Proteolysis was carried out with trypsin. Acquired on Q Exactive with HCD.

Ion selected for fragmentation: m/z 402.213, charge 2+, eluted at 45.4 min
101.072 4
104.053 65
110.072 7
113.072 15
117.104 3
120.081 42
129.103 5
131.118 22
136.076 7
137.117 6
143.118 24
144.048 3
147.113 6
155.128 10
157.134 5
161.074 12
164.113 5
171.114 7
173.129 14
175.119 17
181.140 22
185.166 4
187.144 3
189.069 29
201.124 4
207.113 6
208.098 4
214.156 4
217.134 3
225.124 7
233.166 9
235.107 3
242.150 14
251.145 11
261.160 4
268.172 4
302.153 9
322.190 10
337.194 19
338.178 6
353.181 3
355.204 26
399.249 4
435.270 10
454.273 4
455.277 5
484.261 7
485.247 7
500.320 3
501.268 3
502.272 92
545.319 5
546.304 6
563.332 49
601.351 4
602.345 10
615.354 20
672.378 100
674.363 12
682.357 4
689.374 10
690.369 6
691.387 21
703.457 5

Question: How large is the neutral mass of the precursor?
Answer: 802.411 Da, where the mass equals 2 times (m/z − 1.00728).

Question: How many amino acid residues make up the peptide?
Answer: A total of 9 residues.

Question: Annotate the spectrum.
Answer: y1+ +R = 175.12; y6+ = 502.27; y7+ +L = 615.35; y8+ +G = 672.38; b2+ +MG = 189.07; b3+ +L = 302.15; y6-NH3+ = 485.25; a2+ = 161.07; int. GL-CO = 143.12; int. GL = 171.11; int. GLA = 242.15; immonium M = 104.05

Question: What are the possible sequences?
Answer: MGLAGAAGR
ID confidence: fairly confident
Runners-up: none in contention

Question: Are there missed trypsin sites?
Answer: No, none.

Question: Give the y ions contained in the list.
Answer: y1, y6, y7 and y8.